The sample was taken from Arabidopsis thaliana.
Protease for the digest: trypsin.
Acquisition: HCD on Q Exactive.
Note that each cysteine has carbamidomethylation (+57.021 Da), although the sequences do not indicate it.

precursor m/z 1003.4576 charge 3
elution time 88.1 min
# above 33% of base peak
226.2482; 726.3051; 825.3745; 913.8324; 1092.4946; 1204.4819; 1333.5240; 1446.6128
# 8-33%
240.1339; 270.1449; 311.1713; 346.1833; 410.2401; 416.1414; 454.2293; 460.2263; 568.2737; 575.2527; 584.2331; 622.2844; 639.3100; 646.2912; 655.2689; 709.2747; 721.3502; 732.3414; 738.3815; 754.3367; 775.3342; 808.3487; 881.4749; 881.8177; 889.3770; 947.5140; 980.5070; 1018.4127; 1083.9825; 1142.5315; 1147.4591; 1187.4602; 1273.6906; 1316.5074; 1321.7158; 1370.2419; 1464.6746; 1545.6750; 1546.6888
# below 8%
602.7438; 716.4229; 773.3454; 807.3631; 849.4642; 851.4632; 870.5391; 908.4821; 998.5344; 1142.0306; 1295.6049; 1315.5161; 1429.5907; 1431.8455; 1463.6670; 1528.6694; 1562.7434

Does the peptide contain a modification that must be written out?
No.

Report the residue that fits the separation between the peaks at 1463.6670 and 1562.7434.
The distance between the peaks is 99.0764, which fits the residue mass of valine (V), 99.0684.

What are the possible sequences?
* ADNDPAAAVPLNENAVLEGEENEADNGNR - 99%

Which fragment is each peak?
240.13 is internal PAA, 311.17 is internal PAAA, 346.18 is y3, 410.24 is internal PAAAV, 416.14 is b4, 454.23 is internal PLNE, 460.23 is y4, 568.27 is internal PLNEN, 575.25 is y5, 584.23 is b6, 602.74 is y11^2, 639.31 is internal PLNENA, 646.29 is y6, 655.27 is b7, 709.27 is b8-17, 726.31 is b8, 773.35 is y14^2, 775.33 is y7, 807.36 is b9-18, 808.35 is b9-17, 825.37 is b9, 889.38 is y8, 1018.41 is y9, 1083.98 is y20-17^2, 1092.49 is y20^2, 1142.03 is y21^2, 1142.53 is y21^2 isotope, 1147.46 is y10, 1187.46 is y11-17, 1204.48 is y11, 1315.52 is y12-18, 1316.51 is y12-17, 1333.52 is y12, 1429.59 is y13-17, 1446.61 is y13, 1463.67 is b15, 1464.67 is b15 isotope, 1545.68 is y14, 1546.69 is y14 isotope, 1562.74 is b16

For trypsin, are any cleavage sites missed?
It has none.

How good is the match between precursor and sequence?
m/z (calc) = 1003.4537; error = +3.9 ppm.

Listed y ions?
y3, y4, y5, y6, y7, y8, y9, y10, y11, y12, y13, y14, y20 and y21.